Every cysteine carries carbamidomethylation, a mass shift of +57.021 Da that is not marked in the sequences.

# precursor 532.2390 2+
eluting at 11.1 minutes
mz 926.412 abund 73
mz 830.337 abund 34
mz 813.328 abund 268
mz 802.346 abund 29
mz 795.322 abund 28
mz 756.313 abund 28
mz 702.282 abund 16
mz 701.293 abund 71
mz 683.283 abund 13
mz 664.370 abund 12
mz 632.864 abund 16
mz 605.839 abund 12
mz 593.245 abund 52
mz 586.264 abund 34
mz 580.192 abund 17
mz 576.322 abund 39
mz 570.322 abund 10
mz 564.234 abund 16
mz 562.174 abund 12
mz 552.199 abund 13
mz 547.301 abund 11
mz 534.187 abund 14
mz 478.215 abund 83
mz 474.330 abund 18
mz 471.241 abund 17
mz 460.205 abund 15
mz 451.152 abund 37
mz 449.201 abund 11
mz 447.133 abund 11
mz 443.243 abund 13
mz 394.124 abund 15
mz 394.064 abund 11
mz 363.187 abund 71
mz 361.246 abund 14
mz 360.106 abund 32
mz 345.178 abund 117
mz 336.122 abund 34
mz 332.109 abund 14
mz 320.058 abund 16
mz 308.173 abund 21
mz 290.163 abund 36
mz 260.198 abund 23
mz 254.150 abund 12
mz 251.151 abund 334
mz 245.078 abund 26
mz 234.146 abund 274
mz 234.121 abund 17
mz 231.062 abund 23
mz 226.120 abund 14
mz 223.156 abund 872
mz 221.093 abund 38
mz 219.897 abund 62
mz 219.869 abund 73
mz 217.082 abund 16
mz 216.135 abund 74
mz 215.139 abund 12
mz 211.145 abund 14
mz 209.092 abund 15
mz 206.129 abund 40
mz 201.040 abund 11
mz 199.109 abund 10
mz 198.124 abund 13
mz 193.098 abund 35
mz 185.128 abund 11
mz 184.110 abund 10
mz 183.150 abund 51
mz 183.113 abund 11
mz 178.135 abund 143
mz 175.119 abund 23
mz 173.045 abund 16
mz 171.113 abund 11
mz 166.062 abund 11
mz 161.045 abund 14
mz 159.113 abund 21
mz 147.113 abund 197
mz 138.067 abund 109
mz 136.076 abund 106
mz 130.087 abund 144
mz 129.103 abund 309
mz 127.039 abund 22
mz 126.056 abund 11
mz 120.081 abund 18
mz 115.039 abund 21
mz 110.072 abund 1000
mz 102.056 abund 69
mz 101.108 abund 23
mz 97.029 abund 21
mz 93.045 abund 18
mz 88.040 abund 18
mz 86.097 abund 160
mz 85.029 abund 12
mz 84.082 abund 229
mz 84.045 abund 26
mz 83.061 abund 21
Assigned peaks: 84.045 (imm(E-H2O)), 84.082 (imm(K-NH3)), 86.097 (imm(L/I)), 88.040 (imm(D)), 101.108 (imm(K)), 102.056 (imm(E)), 110.072 (imm(H)), 129.103 (y1-H2O), 130.087 (y1-NH3), 136.076 (imm(Y)), 147.113 (y1), 171.113 (int IG), 193.098 (int GY-CO), 216.135 (y2-H2O), 217.082 (int ES), 221.093 (int GY), 223.156 (a2), 231.062 (int DD), 234.146 (y2), 245.078 (int DE), 251.151 (b2), 290.163 (b3-H2O), 308.173 (b3), 332.109 (int DES), 336.122 (int GYD), 345.178 (y3-H2O), 360.106 (int DDE), 363.187 (y3), 394.124 (int YDD), 443.243 (a4), 449.201 (int IGYD), 460.205 (y4-H2O), 471.241 (b4), 478.215 (y4), 586.264 (b5), 593.245 (y5), 683.283 (b6-H2O), 701.293 (b6), 756.313 (y6), 795.322 (y7-H2O), 813.328 (y7), 830.337 (b7), 926.412 (y8)
Peptide candidates:
  HIGYDDESK	99%
Formula: C45H66N12O18; Calculated mass: 1062.4618 Da; Mass error: +1.5 ppm

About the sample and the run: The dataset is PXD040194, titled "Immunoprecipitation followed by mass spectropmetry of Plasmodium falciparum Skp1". The sample was prepared from Plasmodium falciparum 3D7. Proteolysis was carried out with trypsin. The measurements used Q Exactive HF as the mass spectrometer and HCD for fragmentation.